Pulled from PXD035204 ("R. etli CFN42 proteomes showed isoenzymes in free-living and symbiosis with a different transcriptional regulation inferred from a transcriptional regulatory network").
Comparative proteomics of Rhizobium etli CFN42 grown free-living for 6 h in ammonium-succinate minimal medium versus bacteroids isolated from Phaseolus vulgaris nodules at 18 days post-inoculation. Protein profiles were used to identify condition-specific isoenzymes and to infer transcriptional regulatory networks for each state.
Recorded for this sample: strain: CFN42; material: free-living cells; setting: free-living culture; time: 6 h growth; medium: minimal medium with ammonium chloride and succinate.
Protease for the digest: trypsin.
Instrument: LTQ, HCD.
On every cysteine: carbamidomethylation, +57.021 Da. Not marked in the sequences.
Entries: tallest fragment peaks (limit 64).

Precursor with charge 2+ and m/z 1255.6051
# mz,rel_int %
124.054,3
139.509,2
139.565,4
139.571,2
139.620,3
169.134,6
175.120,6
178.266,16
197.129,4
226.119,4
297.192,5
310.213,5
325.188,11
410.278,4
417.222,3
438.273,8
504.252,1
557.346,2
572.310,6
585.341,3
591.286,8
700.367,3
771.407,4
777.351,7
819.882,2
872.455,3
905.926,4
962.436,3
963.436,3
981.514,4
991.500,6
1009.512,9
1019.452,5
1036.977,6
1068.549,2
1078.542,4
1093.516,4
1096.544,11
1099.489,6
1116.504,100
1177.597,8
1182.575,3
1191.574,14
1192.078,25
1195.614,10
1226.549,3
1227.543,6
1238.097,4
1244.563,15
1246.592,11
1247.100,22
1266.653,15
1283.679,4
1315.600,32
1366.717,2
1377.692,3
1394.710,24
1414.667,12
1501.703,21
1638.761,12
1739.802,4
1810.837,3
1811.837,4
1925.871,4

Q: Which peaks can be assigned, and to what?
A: 175.120 y1 +R; 417.222 y4 +GGQ; 504.252 y5 +S; 591.286 y6 +S; 777.351 y8 +GE; 962.436 y10 +GQ; 1019.452 y11 +G; 1116.504 y12 +P; 1244.563 y13 +Q; 1315.600 y14 +A; 1414.667 y15 +V; 1501.703 y16 +S; 1638.761 y17 +H; 819.882 y17++; 1739.802 y18 +T; 1810.837 y19 +A; 905.926 y19++; 1925.871 y20 +D; 963.436 y20++; 1036.977 y21++ +F; 1093.516 y22++ +I; 1191.574 y24++ +PV; 226.119 b3 +GAP; 325.188 b4 +V; 438.273 b5 +I; 585.341 b6 +F; 700.367 b7 +D; 771.407 b8 +A; 872.455 b9 +T; 1009.512 b10 +H; 1096.544 b11 +S; 1195.614 b12 +V; 1266.653 b13 +A; 1394.710 b14 +Q; 1226.549 y13-H2O; 1227.543 y13-NH3; 1182.575 y24-H2O++; 991.500 b10-H2O; 1078.542 b11-H2O; 1177.597 b12-H2O; 1377.692 b14-NH3; 297.192 a4; 410.278 a5; 557.346 a6; 981.514 a10; 1068.549 a11; 1366.717 a14; 1246.592 prec-H2O++; 1247.100 prec-NH3++; 169.134 internal PV-CO; 197.129 internal PV; 310.213 internal PVI; 572.310 internal PVIFD; 1192.078 y24++ isotope; 1811.837 y19 isotope

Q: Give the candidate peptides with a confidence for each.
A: GAPVIFDATHSVAQPGGQGESSGGQR (near certain, 99%)

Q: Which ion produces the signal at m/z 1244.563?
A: m/z 1244.563 is assigned as y13, that is, the last 13 residues (QPGGQGESSGGQR), charge 1+.

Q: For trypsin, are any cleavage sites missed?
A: None.

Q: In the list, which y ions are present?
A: y1, y4, y5, y6, y8, y10, y11, y12, y13, y14, y15, y16, y17, y18, y19, y20, y21, y22 and y24.

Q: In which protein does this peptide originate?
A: 2-dehydro-3-deoxyphosphooctonate aldolase (kdsA, Q2K8X0), residues 198 to 223.